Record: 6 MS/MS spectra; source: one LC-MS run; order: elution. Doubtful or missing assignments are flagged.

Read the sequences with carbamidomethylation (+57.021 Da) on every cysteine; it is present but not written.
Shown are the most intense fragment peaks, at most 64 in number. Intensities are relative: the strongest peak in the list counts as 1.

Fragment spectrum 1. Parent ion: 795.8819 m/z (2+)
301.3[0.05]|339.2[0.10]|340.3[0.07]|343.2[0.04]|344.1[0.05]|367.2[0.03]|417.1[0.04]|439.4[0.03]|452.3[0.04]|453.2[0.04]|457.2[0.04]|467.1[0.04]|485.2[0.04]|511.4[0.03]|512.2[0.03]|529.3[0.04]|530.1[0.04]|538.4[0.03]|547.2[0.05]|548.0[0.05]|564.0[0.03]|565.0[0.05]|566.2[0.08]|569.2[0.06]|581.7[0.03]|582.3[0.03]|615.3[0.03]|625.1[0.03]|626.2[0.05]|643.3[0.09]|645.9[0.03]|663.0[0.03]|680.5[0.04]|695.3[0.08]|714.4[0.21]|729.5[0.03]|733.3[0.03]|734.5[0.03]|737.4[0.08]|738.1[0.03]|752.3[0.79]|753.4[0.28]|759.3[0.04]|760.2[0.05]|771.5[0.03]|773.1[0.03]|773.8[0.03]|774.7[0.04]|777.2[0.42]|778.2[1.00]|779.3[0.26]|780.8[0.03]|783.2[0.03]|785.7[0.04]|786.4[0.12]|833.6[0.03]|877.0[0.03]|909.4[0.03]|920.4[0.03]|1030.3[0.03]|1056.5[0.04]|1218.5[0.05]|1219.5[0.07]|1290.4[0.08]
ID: NSVAYM[+15.9949]DQQTGNLK[+6.0201] - 0.40
Assigned peaks:
  301.3 b3
  344.1 a4
  538.4 y5
  786.4 p-H2O++
  909.4 y8
  1056.5 y9
  1219.5 y10

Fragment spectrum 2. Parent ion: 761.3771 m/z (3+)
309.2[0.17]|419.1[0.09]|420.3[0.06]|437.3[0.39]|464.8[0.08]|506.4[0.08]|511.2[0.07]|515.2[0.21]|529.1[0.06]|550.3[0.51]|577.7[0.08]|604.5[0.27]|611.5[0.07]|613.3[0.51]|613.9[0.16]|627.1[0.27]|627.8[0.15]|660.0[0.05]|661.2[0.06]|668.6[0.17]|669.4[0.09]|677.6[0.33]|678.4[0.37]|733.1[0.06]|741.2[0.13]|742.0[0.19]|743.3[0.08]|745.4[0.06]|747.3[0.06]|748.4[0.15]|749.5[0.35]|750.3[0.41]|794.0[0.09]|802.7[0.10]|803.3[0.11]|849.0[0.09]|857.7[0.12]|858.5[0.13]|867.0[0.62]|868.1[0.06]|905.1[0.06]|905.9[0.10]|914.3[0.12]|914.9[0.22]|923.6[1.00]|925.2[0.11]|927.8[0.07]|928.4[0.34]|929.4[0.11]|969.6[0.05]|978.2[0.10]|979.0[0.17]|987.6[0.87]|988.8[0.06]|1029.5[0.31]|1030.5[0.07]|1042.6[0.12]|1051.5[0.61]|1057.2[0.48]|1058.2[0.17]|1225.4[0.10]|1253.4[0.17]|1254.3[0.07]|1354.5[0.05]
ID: VYHDPSTQEPVTYSQLQQR[+6.0201] - 0.99
Modifications: a heavy SILAC label on R19
Molecular formula: C93[13C]6H150N28O34
Intensity explained: 77%
Bond coverage: 10 of 18
Assigned peaks:
  309.2 y2
  419.1 y3-H2O
  437.3 y3
  464.8 b8++ or y7++
  515.2 b4
  529.1 b9++
  550.3 y4
  577.7 b10++
  604.5 y10-H2O++
  613.3 y10++
  627.1 b11++
  661.2 y5-NH3
  677.6 b12++ or y11++
  678.4 y5
  733.1 y12-H2O++
  742.0 y12++
  747.3 y6-H2O
  748.4 y6-NH3
  750.3 b13-H2O++
  794.0 b14-H2O++
  803.3 b14++
  867.0 b15++
  914.9 b16-NH3++ or b16-H2O++
  923.6 b16++
  928.4 y7 or b8
  979.0 b17-NH3++ or b17-H2O++
  987.6 b17++
  1029.5 y8
  1030.5 y8 13C
  1042.6 b18-H2O++
  1051.5 b18++
  1057.2 b9
  1058.2 b9 13C
  1253.4 b11
  1254.3 b11 13C

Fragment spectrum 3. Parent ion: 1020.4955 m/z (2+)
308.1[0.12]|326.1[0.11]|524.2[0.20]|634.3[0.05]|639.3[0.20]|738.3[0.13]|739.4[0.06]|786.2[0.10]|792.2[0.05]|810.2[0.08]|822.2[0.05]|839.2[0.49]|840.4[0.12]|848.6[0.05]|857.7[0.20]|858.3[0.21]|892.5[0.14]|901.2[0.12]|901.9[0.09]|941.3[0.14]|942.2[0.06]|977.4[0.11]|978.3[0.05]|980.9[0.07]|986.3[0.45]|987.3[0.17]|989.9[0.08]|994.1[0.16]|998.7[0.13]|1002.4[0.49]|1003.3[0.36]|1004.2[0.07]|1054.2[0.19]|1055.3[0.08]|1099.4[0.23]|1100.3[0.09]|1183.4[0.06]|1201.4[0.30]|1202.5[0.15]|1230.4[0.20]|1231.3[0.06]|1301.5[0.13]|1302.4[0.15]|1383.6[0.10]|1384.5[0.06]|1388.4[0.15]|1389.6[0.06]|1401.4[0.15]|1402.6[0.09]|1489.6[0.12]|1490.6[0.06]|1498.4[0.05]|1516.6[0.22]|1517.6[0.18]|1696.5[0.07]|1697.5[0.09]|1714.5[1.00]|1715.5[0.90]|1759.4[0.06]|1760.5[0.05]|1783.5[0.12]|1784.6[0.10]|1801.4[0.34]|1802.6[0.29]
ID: THSPQTSAMLFTVDNEAGK[+6.0201] - 0.99
Modifications: a heavy SILAC label on K19
Molecular formula: C80[13C]6H136N24O31S
Intensity explained: 74%
Bond coverage: 13 of 18
Assigned peaks:
  326.1 b3
  524.2 y5
  634.3 b6-H2O
  639.3 y6
  738.3 y7
  739.4 y7 13C
  792.2 b8-H2O
  810.2 b8
  822.2 y8-NH3
  839.2 y8
  840.4 y8 13C
  857.7 y16++
  901.2 y17++
  941.3 b9
  942.2 b9 13C
  986.3 y9
  987.3 y9 13C
  1054.2 b10
  1055.3 b10 13C
  1099.4 y10
  1100.3 y10 13C
  1183.4 b11-H2O
  1201.4 b11
  1202.5 b11 13C
  1230.4 y11
  1231.3 y11 13C
  1301.5 y12
  1302.4 b12
  1383.6 b13-H2O
  1388.4 y13
  1389.6 y13 13C
  1401.4 b13
  1402.6 b13 13C
  1489.6 y14
  1490.6 y14 13C
  1498.4 b14-H2O
  1516.6 b14
  1517.6 b14 13C
  1696.5 y16-H2O
  1697.5 y16-NH3
  1714.5 y16
  1715.5 y16 13C
  1759.4 b16
  1760.5 b16 13C
  1801.4 y17

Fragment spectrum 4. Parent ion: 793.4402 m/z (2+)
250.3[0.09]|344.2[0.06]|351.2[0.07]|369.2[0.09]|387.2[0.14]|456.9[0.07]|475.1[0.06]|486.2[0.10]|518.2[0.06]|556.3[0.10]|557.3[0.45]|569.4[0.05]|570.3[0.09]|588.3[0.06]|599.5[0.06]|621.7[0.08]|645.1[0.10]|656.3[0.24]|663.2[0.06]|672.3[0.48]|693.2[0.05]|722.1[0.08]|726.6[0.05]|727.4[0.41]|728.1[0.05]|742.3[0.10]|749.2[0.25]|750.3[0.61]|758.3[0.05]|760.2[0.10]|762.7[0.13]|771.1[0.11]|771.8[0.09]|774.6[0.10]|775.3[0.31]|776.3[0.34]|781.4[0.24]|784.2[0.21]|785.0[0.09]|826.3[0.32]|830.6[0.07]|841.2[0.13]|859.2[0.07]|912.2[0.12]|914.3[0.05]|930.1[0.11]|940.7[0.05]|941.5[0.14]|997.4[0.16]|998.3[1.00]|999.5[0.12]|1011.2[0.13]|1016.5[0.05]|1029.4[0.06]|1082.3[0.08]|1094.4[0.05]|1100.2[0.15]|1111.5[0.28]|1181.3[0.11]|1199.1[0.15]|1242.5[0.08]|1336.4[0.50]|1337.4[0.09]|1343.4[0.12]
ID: IETMLGDVAVAVHPK[+6.0201] - 0.99
Modifications: a heavy SILAC label on K15
Molecular formula: C64[13C]6H118N18O21S
Intensity explained: 64%
Bond coverage: 12 of 14
Assigned peaks:
  344.2 b3
  369.2 y3-H2O
  387.2 y3
  456.9 b4-H2O
  475.1 b4
  486.2 y4
  556.3 y11++
  557.3 y5
  570.3 b5-H2O
  588.3 b5
  621.7 y12++
  645.1 b6
  656.3 y6
  663.2 y13-H2O++
  672.3 y13++
  727.4 y7
  760.2 b7
  784.2 p-H2O++
  826.3 y8
  841.2 b8-H2O
  859.2 b8
  912.2 b9-H2O
  930.1 b9
  941.5 y9
  998.3 y10
  999.5 y10 13C
  1029.4 b10
  1082.3 b11-H2O
  1094.4 y11-NH3
  1100.2 b11
  1111.5 y11
  1181.3 b12-H2O
  1242.5 y12
  1336.4 b13
  1337.4 b13 13C
  1343.4 y13

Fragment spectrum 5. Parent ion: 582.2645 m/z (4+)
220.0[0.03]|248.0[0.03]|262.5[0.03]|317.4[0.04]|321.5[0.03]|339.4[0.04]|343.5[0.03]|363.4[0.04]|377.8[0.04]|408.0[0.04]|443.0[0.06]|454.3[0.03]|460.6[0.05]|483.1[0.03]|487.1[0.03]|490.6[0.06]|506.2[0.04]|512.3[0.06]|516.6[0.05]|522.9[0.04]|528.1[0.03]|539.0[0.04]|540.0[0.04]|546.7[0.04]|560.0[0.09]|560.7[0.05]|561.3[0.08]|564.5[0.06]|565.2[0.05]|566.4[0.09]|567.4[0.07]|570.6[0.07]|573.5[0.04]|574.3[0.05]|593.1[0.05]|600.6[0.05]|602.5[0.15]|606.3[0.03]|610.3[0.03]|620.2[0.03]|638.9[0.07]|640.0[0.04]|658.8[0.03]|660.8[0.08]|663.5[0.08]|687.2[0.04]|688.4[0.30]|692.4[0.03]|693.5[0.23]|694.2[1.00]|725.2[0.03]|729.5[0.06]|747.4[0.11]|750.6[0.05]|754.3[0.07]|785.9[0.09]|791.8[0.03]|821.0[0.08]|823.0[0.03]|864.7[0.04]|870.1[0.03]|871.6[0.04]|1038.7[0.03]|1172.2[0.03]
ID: SCCDYALHVDITHWNDSVK[+6.0201] - 0.99
Modifications: a heavy SILAC label on K19
Molecular formula: C93[13C]6H146N28O33S2
Intensity explained: 13%
Bond coverage: 8 of 18
Assigned peaks:
  220.0 a2
  248.0 b2
  339.4 y3
  408.0 b3
  454.3 y4
  663.5 b16+++
  747.4 y18+++
  754.3 y6
  785.9 y13++
  821.0 y14++

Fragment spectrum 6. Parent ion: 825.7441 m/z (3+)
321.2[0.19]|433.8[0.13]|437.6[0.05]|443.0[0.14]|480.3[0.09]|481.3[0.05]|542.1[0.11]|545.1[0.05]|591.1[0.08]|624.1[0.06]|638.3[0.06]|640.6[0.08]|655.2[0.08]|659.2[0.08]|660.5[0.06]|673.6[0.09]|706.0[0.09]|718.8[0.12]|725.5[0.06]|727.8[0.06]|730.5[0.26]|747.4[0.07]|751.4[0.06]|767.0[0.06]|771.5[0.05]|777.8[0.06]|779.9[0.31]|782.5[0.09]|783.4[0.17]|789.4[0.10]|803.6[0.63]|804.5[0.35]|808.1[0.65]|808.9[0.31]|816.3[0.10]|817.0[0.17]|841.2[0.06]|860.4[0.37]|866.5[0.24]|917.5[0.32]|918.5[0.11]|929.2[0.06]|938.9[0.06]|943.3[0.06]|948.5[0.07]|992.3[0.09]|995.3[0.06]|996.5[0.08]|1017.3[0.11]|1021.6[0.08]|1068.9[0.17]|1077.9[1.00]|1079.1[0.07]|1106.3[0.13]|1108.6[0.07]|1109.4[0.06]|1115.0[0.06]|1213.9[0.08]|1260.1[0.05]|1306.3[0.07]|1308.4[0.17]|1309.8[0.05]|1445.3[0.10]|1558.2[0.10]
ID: CSATGNPTPMLEWIGGPSGQLPAK[+6.0201] - 0.99
Modifications: a heavy SILAC label on K24
Molecular formula: C101[13C]6H169N29O34S2
Intensity explained: 52%
Bond coverage: 10 of 23
Assigned peaks:
  321.2 y3
  591.1 b6
  673.6 y13++
  779.9 b14++
  789.4 b8
  803.6 y8
  804.5 y8 13C
  808.1 b15++
  860.4 y9
  917.5 y10
  918.5 y10 13C
  929.2 b18++
  943.3 y18++
  948.5 b19-H2O++
  1017.3 b10
  1021.6 b20++
  1068.9 b21-H2O++
  1077.9 b21++

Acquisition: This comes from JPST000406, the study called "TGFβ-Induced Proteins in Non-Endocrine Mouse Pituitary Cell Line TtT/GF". Sample: Mus musculus. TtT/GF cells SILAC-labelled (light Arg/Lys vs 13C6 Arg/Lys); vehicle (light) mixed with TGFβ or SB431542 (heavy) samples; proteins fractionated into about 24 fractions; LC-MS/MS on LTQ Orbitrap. Recorded for this sample: strain: TtT/GF; material: cultured cells; silac mix: vehicle (light) and TGFβ (heavy); fraction: fraction 8. Proteins were cut into peptides with trypsin. Instrument: LTQ Orbitrap. Fragments were measured at unit resolution, so match them within 0.5 m/z.